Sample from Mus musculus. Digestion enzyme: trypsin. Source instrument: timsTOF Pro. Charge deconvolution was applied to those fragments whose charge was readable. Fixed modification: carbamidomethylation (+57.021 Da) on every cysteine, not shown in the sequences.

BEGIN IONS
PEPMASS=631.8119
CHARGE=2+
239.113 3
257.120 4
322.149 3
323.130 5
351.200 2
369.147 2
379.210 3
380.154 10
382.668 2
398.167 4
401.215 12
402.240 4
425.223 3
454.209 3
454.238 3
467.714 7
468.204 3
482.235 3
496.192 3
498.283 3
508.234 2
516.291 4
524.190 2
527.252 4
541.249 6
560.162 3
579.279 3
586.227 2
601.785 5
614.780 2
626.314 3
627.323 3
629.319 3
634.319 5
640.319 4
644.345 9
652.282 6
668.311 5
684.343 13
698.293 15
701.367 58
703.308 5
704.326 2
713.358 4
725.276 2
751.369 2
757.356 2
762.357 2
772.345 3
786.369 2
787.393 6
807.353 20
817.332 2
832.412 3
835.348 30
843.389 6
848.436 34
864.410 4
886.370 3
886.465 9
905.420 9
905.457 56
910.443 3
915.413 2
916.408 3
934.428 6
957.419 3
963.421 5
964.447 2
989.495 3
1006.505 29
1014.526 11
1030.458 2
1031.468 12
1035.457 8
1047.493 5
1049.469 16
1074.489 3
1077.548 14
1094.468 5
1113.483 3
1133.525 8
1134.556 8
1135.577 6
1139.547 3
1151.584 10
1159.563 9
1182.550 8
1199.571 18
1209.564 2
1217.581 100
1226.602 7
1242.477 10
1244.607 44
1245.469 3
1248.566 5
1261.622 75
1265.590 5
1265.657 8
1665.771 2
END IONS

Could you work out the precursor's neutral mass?
1261.609 Da, obtained as 2 × (m/z − 1.00728).

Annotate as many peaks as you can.
402.24 → y3 +NIR
516.29 → y4 +N
644.35 → y5 +Q
701.37 → y6 +G
848.44 → y7 +F
905.46 → y8 +G
1006.51 → y9 +T
1077.55 → y10 +A
1134.56 → y11 +G
257.12 → b3 +QGA
627.32 → y5-NH3
684.34 → y6-NH3
989.50 → y9-NH3
239.11 → b3-H2O
398.17 → b5-NH3
843.39 → b9-H2O
957.42 → b10-H2O

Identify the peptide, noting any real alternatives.
QGATGFGQNNIR (0.99)

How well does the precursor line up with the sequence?
The calculated value is m/z 631.8154, and the resulting error is -5.6 ppm.

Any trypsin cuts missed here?
No missed cleavages.

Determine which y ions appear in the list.
y3, y4, y5, y6, y7, y8, y9, y10 and y11.

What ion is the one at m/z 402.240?
m/z 402.240 is identified as y3, representing the last 3 residues (NIR), charge 1+.